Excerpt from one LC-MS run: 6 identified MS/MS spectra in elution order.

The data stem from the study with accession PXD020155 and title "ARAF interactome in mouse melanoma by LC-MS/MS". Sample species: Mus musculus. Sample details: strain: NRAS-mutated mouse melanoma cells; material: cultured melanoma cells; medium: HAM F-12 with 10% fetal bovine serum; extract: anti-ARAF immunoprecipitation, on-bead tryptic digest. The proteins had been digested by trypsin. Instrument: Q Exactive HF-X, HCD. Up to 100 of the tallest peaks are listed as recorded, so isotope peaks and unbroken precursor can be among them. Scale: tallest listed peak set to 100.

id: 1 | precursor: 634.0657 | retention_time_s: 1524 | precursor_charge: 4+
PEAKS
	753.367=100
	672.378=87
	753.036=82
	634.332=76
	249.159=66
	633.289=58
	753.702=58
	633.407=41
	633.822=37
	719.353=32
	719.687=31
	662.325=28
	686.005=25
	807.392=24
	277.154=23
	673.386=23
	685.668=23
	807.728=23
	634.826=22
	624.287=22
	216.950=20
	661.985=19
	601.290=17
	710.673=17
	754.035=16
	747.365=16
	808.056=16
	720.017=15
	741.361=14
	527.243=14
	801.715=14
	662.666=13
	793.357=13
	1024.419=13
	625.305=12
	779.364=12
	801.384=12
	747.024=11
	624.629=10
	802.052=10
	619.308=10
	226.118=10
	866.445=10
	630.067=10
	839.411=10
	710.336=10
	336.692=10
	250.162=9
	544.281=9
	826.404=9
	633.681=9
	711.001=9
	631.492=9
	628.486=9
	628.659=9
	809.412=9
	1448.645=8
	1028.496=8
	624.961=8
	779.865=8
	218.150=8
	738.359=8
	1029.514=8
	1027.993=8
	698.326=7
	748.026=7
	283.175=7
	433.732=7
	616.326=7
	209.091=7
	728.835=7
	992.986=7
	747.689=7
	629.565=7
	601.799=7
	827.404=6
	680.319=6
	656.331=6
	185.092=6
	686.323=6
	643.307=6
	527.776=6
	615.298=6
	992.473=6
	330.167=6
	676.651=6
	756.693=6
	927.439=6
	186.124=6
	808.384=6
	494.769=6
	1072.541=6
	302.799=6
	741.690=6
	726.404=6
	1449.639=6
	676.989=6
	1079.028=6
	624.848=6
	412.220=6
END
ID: IYTTALSDRDQAGSSTGHPASRNK 90%
Mods: none | Monoisotopic mass: 2532.2317 Da | Bonds covered: 9 of 23 | Organism: Mus musculus | Order not shown by the fragments: S7-S14, S15-T16, G17-H18, P19-K24
Marked peaks:
y22^3 iso1	753.367
y6	672.378
y22^3	753.036
a2	249.159
y22^3 iso2	753.702
y21^3	719.353
y21^3 iso1	719.687
y19^3 iso1	662.325
y20^3 iso1	686.005
y23^3	807.392
b2	277.154
y6 iso1	673.386
y20^3	685.668
y23^3 iso1	807.728
y18^3	624.287
y19^3	661.985
y22^3 iso3	754.035
y23^3 iso2	808.056
y21^3 iso2	720.017
y8	866.445
y6^2	336.692
a2 iso1	250.162
y16-NH3^2	826.404
y20^2 iso1	1028.496
y20^2	1027.993
y8^2	433.732
precursor-H2O^4	629.565
y10^2	527.776
y19^2	992.473
y18-NH3^2	927.439
y23^3 iso3	808.384

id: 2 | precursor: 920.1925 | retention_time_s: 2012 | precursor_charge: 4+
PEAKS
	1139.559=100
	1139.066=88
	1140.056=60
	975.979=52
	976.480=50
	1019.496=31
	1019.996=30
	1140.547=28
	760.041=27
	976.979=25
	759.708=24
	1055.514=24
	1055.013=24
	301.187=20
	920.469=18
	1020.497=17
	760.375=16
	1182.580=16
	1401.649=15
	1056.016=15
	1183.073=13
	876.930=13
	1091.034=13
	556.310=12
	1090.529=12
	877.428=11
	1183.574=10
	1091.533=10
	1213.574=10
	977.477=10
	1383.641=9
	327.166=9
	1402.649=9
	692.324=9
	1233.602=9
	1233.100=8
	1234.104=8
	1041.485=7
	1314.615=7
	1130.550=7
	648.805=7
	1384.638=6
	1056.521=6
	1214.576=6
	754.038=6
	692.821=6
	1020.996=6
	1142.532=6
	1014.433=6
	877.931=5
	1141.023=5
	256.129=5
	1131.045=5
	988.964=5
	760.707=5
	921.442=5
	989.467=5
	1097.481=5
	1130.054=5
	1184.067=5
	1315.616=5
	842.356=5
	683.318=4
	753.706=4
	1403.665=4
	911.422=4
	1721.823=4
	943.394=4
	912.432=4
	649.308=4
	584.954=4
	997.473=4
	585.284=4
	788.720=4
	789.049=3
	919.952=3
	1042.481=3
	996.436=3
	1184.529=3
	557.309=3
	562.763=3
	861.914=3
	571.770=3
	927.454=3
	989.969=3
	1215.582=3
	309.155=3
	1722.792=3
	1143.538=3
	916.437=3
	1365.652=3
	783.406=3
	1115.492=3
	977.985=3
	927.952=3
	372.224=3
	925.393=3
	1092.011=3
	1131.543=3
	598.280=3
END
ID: AKPAAQSEEETATSPAASPTPQSAERSPSQEPSAPGK 99%
Mods: none | Monoisotopic mass: 3676.7453 Da | Bonds covered: 15 of 36 | Organism: Mus musculus | Order not shown by the fragments: A1-E8, P21-E31, P32-S33, P35-K37
Marked peaks:
y23^2 iso1	1139.559
y23^2	1139.066
y23^2 iso2	1140.056
y19^2	975.979
y19^2 iso1	976.480
y20^2	1019.496
y20^2 iso1	1019.996
y23^3 iso1	760.041
y19^2 iso2	976.979
y23^3	759.708
y21^2 iso1	1055.514
y21^2	1055.013
y3	301.187
y20^2 iso2	1020.497
y23^3 iso2	760.375
y24^2	1182.580
b14	1401.649
y21^2 iso2	1056.016
y24^2 iso1	1183.073
y17^2	876.930
y22^2 iso1	1091.034
y6	556.310
y22^2	1090.529
y17^2 iso1	877.428
y24^2 iso2	1183.574
y22^2 iso2	1091.533
b12	1213.574
y19^2 iso3	977.477
TPQ internal	327.166
b14 iso1	1402.649
b14-H2O^2	692.324
y25^2 iso1	1233.602
y25^2	1233.100
y25^2 iso2	1234.104
b10	1041.485
b13	1314.615
y23-H2O^2 iso1	1130.550
b13-H2O^2	648.805
y21^2 iso3	1056.521
b12 iso1	1214.576
b14-H2O^2 iso1	692.821
y20^2 iso3	1020.996
b11	1142.532
y17^2 iso2	877.931
SPA internal	256.129
y23-H2O^2 iso2	1131.045
y23^3 iso3	760.707
y23-H2O^2	1130.054
y24^2 iso3	1184.067
b13 iso1	1315.616
b13-H2O^2 iso1	649.308
y17^3	584.954
y17^3 iso1	585.284
y24^3	788.720
y24^3 iso1	789.049
b10 iso1	1042.481
y6 iso1	557.309
b11-H2O^2	562.763
b11^2	571.770
y18^2	927.454
b12 iso2	1215.582
TPQ-H2O internal	309.155
b11 iso1	1143.538
b8	783.406
y18^2 iso1	927.952
y4	372.224
y23-H2O^2 iso3	1131.543
b12-H2O^2	598.280

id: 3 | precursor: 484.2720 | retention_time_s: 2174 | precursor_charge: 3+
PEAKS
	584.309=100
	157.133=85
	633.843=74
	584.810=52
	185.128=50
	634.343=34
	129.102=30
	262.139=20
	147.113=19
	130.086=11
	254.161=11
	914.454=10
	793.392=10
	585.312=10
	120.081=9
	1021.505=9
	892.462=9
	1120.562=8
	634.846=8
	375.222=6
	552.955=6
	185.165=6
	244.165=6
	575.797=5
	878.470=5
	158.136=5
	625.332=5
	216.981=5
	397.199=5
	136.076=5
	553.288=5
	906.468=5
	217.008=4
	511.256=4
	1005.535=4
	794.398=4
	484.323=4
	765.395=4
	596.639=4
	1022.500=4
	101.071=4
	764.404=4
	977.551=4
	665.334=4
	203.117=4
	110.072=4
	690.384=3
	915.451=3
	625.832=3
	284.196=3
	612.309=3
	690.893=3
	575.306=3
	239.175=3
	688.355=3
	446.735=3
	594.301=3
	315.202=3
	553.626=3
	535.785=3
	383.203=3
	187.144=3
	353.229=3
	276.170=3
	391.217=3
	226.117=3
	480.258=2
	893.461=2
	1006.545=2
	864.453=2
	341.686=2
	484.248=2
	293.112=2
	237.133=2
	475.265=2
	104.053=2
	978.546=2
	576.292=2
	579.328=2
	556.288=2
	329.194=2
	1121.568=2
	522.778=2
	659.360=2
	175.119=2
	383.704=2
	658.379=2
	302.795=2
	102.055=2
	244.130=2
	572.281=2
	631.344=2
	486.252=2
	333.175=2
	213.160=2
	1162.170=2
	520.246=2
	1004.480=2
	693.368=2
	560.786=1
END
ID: AIVPRPEGGAQLDK 99%
Mods: none | Monoisotopic mass: 1449.7940 Da | Bonds covered: 10 of 13 | Organism: Mus musculus | Order not shown by the fragments: P6-E7, G9-Q11
Marked peaks:
y11^2	584.309
a2	157.133
y12^2	633.843
y11^2 iso1	584.810
b2	185.128
y12^2 iso1	634.343
y1-H2O	129.102
y2	262.139
y1	147.113
y1-NH3	130.086
PR internal	254.161
y9	914.454
y11^2 iso2	585.312
y12^2 iso2	634.846
y3	375.222
IV-CO internal	185.165
y11-NH3^2	575.797
a2 iso1	158.136
y12-NH3^2	625.332
imm(Q)	101.071
y13^2	690.384
y9 iso1	915.451
y12-NH3^2 iso1	625.832
b3	284.196
y11-H2O^2	575.306
y7	688.355
PRPEGG internal	594.301
y10^2	535.785
RPE internal	383.203
VPR internal	353.229
PRPE internal	480.258
imm(E)	102.055
y2-H2O	244.130
y6	631.344
y4-NH3	486.252
IV internal	213.160

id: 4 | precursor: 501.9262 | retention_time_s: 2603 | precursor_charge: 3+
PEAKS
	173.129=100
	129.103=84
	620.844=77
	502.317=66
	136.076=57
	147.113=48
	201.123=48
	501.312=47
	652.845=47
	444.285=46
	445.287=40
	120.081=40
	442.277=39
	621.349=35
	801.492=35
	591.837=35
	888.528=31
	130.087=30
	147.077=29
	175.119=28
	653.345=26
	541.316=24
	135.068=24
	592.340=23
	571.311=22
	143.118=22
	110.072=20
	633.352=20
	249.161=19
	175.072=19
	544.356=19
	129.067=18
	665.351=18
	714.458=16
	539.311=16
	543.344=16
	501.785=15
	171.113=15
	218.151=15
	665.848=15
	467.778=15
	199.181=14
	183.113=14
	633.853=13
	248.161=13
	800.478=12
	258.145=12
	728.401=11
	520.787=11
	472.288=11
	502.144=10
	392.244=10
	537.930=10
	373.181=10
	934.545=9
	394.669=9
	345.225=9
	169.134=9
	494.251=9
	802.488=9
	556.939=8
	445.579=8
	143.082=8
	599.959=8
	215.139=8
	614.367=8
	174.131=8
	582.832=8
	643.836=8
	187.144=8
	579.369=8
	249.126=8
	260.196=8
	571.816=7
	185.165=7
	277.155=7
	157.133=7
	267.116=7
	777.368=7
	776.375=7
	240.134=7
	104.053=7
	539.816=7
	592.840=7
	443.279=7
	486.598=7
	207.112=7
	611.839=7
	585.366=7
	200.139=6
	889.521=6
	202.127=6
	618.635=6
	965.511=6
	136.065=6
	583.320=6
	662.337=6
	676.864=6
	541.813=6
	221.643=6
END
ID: SSM[Oxidation]TFLTRQAFAK 99%
Mods: oxidation on M3 | Monoisotopic mass: 1502.7551 Da | Bonds covered: 7 of 12 | Organism: Mus musculus | Order not shown by the fragments: L6-A10
Marked peaks:
y1-H2O	129.103
y1	147.113
y2-NH3	201.123
imm(F)	120.081
y10^2	591.837
y1-NH3	130.087
a2	147.077
y9^2	541.316
y10^2 iso1	592.340
y11-CH4SO^2	633.352
b2	175.072
y11^2	665.351
y2	218.151
y11^2 iso1	665.848
y8^2	467.778
y3^2	183.113
y11-CH4SO^2 iso1	633.853
y8	934.545
y10-H2O^2	582.832
imm(M)	104.053
y10^2 iso2	592.840
y2-H2O	200.139
y2-NH3 iso1	202.127
y10-NH3^2	583.320
y9^2 iso1	541.813

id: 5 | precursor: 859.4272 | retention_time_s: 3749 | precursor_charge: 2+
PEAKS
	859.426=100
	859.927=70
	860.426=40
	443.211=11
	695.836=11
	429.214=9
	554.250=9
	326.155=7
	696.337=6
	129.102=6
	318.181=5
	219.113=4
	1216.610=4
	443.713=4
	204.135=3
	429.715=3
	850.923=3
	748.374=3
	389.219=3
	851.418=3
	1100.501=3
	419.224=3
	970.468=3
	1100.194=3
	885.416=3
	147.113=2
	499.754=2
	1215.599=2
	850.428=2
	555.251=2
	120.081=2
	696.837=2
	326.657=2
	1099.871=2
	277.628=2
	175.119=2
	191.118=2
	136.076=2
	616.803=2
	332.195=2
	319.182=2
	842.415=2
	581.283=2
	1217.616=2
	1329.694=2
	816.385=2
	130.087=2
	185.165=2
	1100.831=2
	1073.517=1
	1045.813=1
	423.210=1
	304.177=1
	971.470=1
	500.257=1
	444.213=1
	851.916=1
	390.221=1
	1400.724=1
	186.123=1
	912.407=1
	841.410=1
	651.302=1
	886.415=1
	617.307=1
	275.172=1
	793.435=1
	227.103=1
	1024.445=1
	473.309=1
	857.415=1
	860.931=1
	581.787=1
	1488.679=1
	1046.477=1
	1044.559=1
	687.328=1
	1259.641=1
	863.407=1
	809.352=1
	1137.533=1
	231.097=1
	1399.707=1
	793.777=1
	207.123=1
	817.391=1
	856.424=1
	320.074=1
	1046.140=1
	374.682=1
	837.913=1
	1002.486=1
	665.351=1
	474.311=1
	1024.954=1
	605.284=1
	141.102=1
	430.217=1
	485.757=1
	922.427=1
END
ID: LVDNWARDAMNLSGR 99%
Mods: none | Monoisotopic mass: 1716.8366 Da | Bonds covered: 5 of 14 | Organism: Mus musculus | Order not shown by the fragments: L1-D3, N4-R7, A9-L12, S13-G14
Marked peaks:
precursor^2	859.426
precursor^2 iso1	859.927
precursor^2 iso2	860.426
y12^2	695.836
y12^2 iso1	696.337
precursor-NH3^2	850.923
y7	748.374
precursor-NH3^2 iso1	851.418
b7-H2O^2	419.224
b8	970.468
precursor-H2O^2	850.428
y12^2 iso2	696.837
y1	175.119
a2	185.165
y10-NH3	1073.517
b8 iso1	971.470
precursor-NH3^2 iso2	851.916
precursor^2 iso3	860.931
y13-NH3	1488.679
y12-NH3^2	687.328
y8	863.407
b12	1399.707
y9-NH3	1002.486

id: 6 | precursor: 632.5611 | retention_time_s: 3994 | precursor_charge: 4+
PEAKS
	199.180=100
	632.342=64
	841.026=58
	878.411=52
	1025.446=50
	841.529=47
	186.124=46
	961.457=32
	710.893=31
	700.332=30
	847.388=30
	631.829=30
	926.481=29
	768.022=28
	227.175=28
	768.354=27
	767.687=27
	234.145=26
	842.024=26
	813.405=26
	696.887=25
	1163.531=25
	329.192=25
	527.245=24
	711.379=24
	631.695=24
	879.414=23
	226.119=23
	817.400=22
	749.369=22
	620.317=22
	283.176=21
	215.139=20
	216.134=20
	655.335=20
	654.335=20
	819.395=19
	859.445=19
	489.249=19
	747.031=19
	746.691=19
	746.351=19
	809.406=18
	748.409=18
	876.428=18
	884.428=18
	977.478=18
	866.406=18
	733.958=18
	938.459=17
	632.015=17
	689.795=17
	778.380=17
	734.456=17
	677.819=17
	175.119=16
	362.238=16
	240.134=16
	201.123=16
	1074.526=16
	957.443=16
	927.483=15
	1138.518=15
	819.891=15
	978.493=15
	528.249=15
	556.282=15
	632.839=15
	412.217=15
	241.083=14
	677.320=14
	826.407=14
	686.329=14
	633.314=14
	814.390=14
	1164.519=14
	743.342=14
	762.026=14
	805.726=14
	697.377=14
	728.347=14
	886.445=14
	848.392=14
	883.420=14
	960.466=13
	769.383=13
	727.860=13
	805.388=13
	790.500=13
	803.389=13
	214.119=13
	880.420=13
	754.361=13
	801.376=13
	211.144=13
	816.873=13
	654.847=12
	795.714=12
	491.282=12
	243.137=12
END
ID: LLEDRVAEFTTNLM[Oxidation]EEEEKSK 99%
Mods: oxidation on M14 | Monoisotopic mass: 2526.2159 Da | Bonds covered: 13 of 20 | Organism: Mus musculus | Order not shown by the fragments: E3-D4, R5-E8, F9-T10, T11-N12, S20-K21
Marked peaks:
a2	199.180
y7	878.411
y8	1025.446
b8	926.481
y19^3 iso1	768.022
b2	227.175
y19^3 iso2	768.354
y19^3	767.687
y2	234.145
y7 iso1	879.414
y6	749.369
y5	620.317
y2-H2O	216.134
y11^2 iso1	677.819
y3	362.238
y9-CH4SO	1074.526
b8 iso1	927.483
y9	1138.518
y11^2	677.320
y17^3	686.329
y20^3 iso1	805.726
y20^3	805.388
y7 iso2	880.420
y13^2	801.376
y4	491.282